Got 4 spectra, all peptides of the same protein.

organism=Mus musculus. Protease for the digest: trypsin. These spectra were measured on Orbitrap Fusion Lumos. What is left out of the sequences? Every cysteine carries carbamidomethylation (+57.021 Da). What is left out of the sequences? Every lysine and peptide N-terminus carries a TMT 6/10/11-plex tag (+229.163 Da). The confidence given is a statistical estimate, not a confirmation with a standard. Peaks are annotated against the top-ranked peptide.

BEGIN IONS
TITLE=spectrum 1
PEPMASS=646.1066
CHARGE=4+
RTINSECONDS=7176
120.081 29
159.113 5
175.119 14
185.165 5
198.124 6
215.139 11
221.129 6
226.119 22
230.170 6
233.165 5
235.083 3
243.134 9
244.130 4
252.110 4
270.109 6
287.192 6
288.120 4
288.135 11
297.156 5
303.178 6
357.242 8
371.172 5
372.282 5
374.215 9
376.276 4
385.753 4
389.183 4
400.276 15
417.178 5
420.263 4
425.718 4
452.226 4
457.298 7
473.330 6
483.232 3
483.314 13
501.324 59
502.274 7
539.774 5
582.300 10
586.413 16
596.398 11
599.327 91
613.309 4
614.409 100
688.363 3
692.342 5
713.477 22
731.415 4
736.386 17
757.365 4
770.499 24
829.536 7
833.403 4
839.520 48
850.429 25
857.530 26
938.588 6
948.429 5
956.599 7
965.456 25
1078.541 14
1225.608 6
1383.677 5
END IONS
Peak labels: y1 = 175.119 | y2 = 303.178 | y3 = 374.215 | y4 = 502.274 | y5 = 599.327 | y6 = 736.386 | y7 = 850.429 | y7²⁺ = 425.718 | y8 = 965.456 | y8²⁺ = 483.232 | y9 = 1078.541 | y9²⁺ = 539.774 | y10 = 1225.608 | y10²⁺ = 613.309 | y12 = 1383.677 | y12²⁺ = 692.342 | b1 = 287.192 | b2 = 400.276 | b3 = 501.324 | b4 = 614.409 | b5 = 713.477 | b6 = 770.499 | b7 = 857.530 | b8 = 956.599 | y5-NH3 = 582.300 | y7-NH3 = 833.403 | y8-NH3 = 948.429 | b3-H2O = 483.314 | b4-H2O = 596.398 | b7-H2O = 839.520 | b8-H2O = 938.588 | a2 = 372.282 | a3 = 473.330 | a4 = 586.413 | a7 = 829.536 | internal PQ-CO = 198.124 | internal LT = 215.139 | internal PQ = 226.119 | internal LE = 243.134 | internal VGS = 244.130 | internal NH = 252.110 | internal EGT-H2O = 270.109 | internal EGT = 288.120 | internal PQA = 297.156 | immonium F = 120.081 | whole tag = 230.170
Likeliest peptide: GLTIVGSVLEGTFLDNHPQAQR
Match probability: 99%
Close rivals: -

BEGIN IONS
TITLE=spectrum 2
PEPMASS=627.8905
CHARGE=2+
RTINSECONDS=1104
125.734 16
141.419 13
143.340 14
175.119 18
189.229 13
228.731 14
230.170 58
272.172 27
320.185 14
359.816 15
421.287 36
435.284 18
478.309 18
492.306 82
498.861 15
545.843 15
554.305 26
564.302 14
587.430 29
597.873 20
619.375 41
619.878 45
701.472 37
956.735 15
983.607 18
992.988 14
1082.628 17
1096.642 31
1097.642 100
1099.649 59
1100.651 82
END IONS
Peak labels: y1 = 175.119 | y2 = 272.172 | y5 = 554.305 | b1 = 587.430 | b2 = 701.472 | b4²⁺ = 435.284 | b5 = 983.607 | b5²⁺ = 492.306 | precursor-NH3²⁺ = 619.375 | whole tag = 230.170 | precursor-NH3²⁺ 13C = 619.878
Likeliest peptide: KNPANPR
Match probability: 95%
Close rivals: -

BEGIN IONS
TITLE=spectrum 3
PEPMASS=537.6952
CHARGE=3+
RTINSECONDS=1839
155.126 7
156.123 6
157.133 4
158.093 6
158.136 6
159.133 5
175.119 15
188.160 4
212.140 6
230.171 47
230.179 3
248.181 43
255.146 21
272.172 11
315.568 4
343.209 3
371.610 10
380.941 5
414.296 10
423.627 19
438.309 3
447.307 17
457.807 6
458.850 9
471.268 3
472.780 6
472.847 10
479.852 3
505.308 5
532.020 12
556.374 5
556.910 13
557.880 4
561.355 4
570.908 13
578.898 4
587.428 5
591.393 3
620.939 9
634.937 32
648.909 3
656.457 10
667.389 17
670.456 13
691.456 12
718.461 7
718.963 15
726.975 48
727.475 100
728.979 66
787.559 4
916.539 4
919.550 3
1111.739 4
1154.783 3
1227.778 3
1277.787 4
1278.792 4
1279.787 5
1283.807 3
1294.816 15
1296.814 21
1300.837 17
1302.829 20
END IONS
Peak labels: y1 = 175.119 | y2 = 272.172 | y3 = 343.209 | y4 = 471.268 | y6 = 667.389 | b1 = 587.428 | b2²⁺ = 472.847 | b4²⁺ = 570.908 | b5²⁺ = 634.937 | b6²⁺ = 670.456 | y1-NH3 = 158.093 | y2-NH3 = 255.146 | precursor-NH3³⁺ = 532.020 | whole tag = 230.171
Likeliest peptide: KKPVQAPR
Match probability: 99%
Close rivals: -

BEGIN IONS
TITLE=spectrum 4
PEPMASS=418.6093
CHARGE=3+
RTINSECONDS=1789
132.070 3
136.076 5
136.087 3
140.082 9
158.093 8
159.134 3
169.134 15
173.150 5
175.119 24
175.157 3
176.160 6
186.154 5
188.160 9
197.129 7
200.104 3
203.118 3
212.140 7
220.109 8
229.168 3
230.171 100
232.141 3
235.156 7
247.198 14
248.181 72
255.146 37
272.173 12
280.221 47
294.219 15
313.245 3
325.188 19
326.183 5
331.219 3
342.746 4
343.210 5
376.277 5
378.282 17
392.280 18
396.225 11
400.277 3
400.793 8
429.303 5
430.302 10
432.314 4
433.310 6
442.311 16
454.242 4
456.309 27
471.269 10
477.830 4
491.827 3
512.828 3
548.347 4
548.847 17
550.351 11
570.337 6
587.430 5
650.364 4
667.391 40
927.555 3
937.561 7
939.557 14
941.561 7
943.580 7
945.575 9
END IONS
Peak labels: y1 = 175.119 | y2 = 272.173 | y3 = 343.210 | y4 = 471.269 | y5 = 570.337 | y6 = 667.391 | b1 = 587.430 | b1²⁺ = 294.219 | b2²⁺ = 342.746 | b3²⁺ = 392.280 | b4²⁺ = 456.309 | b5²⁺ = 491.827 | y1-NH3 = 158.093 | y2-NH3 = 255.146 | y3-NH3 = 326.183 | y4-NH3 = 454.242 | y6-NH3 = 650.364 | internal PVQ = 325.188 | internal PVQA = 396.225 | whole tag = 230.171
Likeliest peptide: KPVQAPR
Match probability: 99%
Close rivals: -

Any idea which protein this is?
Solute carrier family 12 member 5 (Slc12a5, Q91V14).

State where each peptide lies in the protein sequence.
KKPVQAPR (112-119), KPVQAPR (113-119), GLTIVGSVLEGTFLDNHPQAQR (726-747), KNPANPR (967-973).

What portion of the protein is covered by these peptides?
Covered: 37 of 1138 residues = 3%.